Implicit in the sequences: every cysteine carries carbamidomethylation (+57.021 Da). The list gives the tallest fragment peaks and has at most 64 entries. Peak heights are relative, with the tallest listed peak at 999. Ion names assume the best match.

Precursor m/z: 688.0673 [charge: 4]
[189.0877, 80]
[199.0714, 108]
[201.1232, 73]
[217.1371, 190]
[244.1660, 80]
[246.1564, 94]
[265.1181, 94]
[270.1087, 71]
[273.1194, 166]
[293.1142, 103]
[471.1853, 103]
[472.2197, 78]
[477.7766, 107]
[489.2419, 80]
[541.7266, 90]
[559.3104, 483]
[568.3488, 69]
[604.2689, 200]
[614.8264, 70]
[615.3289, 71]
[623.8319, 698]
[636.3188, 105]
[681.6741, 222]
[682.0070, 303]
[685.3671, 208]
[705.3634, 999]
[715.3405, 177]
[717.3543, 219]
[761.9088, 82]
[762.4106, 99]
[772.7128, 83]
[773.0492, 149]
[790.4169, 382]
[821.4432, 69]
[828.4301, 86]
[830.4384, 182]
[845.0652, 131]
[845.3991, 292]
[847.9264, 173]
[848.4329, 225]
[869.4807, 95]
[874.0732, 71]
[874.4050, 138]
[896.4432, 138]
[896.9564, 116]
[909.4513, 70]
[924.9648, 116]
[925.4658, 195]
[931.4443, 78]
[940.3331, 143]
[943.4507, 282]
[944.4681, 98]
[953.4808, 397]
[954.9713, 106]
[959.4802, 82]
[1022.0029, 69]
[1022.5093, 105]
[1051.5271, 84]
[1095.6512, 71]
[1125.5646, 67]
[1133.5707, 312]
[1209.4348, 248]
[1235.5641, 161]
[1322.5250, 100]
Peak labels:
246.1564 → y2
685.3671 → y7
477.7766 → y9++
559.3104 → y10++
623.8319 → y11++
705.3634 → y12++
761.9088 → y13++
790.4169 → y14++
847.9264 → y15++
896.4432 → y16++
924.9648 → y17++
953.4808 → y18++
1022.0029 → y19++
681.6741 → y19+++
772.7128 → y21+++
845.0652 → y23+++
874.0732 → y24+++
614.8264 → y11-H2O++
615.3289 → y11-NH3++
944.4681 → y18-H2O++
199.0714 → b2-H2O
940.3331 → b9-H2O
1209.4348 → b12-H2O
1322.5250 → b13-H2O
189.0877 → a2
265.1181 → internal YE-CO
270.1087 → internal GPD
293.1142 → internal YE
682.0070 → y19+++ isotope
762.4106 → y13++ isotope
773.0492 → y21+++ isotope
845.3991 → y23+++ isotope
848.4329 → y15++ isotope
874.4050 → y24+++ isotope
925.4658 → y17++ isotope
1022.5093 → y19++ isotope
Likeliest peptide: ESGCSWHGGPDGLYEYLRPSGTPAR
Confidence in the match: firm
Mass error: +1.8 ppm | Bonds covered: 16 of 24 | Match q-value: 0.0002 | Precursor neutral mass: 2748.240 Da
Probable second peptide in the scan: RAEDGSVIDYELIDQDAR [z=3] - b4 472.2197, y4 489.2419, y5 604.2689, b7 715.3405, y6 717.3543, y7 830.4384, b9 943.4507, y8 959.4802, b11 1235.5641

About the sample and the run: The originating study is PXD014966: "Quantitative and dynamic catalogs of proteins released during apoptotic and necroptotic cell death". The sample was taken from Homo sapiens. Experimental condition: time: 7 h; method: label-free. Protein cleavage by trypsin. Ion dissociation was performed by HCD.